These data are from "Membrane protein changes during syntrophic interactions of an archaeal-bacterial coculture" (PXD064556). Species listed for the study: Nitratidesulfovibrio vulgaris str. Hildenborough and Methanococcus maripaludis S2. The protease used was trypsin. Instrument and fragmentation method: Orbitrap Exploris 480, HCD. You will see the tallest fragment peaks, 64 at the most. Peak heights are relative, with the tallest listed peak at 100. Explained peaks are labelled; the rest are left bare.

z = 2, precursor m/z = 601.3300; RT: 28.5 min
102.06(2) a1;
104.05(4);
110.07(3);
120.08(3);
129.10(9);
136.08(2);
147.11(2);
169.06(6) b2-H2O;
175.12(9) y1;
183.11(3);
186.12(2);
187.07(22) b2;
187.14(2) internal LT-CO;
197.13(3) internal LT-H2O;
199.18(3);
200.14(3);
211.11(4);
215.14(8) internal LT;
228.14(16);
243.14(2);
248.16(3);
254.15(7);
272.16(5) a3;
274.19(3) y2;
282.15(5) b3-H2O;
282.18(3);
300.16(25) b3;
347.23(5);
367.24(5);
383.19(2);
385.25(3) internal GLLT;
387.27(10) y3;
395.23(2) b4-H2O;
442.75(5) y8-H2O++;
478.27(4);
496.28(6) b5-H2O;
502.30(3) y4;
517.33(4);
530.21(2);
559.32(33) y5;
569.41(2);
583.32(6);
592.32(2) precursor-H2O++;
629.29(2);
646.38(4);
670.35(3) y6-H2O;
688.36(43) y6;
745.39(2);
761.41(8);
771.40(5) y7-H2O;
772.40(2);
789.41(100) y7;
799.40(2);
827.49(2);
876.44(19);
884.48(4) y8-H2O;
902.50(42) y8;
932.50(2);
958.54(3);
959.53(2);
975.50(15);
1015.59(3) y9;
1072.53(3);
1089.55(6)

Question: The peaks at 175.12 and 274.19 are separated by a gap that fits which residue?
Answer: Gap 99.07: valine (V), residue mass 99.07.

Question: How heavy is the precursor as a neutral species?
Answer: In daltons, 1200.645, from (m/z − 1.00728) × 2.

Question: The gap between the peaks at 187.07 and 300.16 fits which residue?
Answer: The gap equals 113.09 and corresponds to leucine or isoleucine (L/I), which has a residue mass of 113.08.

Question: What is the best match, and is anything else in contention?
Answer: EGLLTEGDLVR, probability 99%